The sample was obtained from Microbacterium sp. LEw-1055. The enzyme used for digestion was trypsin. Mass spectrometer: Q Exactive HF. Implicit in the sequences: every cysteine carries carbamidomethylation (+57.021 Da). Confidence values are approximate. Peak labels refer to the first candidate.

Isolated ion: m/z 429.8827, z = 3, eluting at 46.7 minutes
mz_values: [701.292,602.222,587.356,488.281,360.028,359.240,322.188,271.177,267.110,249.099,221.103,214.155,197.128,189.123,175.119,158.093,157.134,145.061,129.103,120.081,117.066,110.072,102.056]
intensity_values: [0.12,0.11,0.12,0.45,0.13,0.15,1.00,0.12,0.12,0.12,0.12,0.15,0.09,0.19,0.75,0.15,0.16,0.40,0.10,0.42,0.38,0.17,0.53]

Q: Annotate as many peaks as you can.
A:
y1: 175.119
y3: 359.240
y4: 488.281
y5: 587.356
b2: 267.110
b5: 602.222
b6: 701.292
y1-NH3: 158.093
y2-NH3: 271.177
b2-H2O: 249.099
a1: 102.056
immonium H: 110.072

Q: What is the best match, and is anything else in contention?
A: EHGYDVVEAIR, 99%

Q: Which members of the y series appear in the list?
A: y1, y3, y4 and y5.